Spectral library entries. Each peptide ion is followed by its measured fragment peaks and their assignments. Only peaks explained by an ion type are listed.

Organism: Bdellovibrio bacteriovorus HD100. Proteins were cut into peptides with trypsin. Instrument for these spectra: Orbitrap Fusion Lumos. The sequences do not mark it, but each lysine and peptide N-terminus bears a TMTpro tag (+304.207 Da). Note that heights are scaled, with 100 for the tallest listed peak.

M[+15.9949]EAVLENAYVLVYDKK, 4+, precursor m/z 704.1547
136.076	16	Imm-Y
305.214	9	whole tag
357.176	15	int(LEN)
442.314	22	y2(2+)
451.320	100	y1
499.827	21	y3(2+)
581.291	17	b2
581.359	68	y4(2+)
630.892	50	y5(2+)
652.330	33	b3
687.437	73	y6(2+)
736.970	34	y7(2+)
751.396	92	b4
818.503	23	y8(2+)
864.479	32	b5
911.044	7	y10(2+)
993.521	13	b6
998.652	6	y3
1107.558	24	b7
1161.711	11	y4
1178.605	9	b8
1373.881	6	y6
Certainty: 99%

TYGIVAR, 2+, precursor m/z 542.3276
229.130	23	y2-17
305.214	31	whole tag
406.261	24	b1
515.331	12	y5
533.315	15	precursor-18(2+)
569.323	15	b2
626.347	85	b3
678.396	22	y6
711.434	26	a4
739.432	100	b4
838.498	39	b5
Certainty: 98%

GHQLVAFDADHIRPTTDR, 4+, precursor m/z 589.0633
175.119	100	y1
250.152	11	b2(2+)
314.180	90	b3(2+)
362.236	19	b1
370.721	33	b4(2+)
471.301	10	a2
498.271	69	y8(2+)
499.296	54	b2
591.303	21	y10(2+)
627.350	8	b3
648.817	15	y11(2+)
722.352	9	y12(2+)
749.362	10	y13-17(2+)
757.870	46	y13(2+)
798.891	7	y14-17(2+)
807.399	31	y14(2+)
Certainty: 99%

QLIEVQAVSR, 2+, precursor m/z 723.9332
245.124	24	y2-17
262.150	9	y2
299.171	12	int(VQA)
305.214	23	whole tag
357.176	7	int(EVQ)
361.217	7	y3
405.277	21	a1
432.255	16	y4
433.272	100	b1
518.361	12	a2
546.355	58	b2
560.314	21	y5
631.444	7	a3
659.382	65	y6
659.442	41	b3
714.924	27	precursor-18(2+)
715.417	26	precursor-17(2+)
887.550	34	b5
901.508	54	y8
1014.592	86	y9
1086.650	20	b7
1185.710	10	b8
Certainty: 99%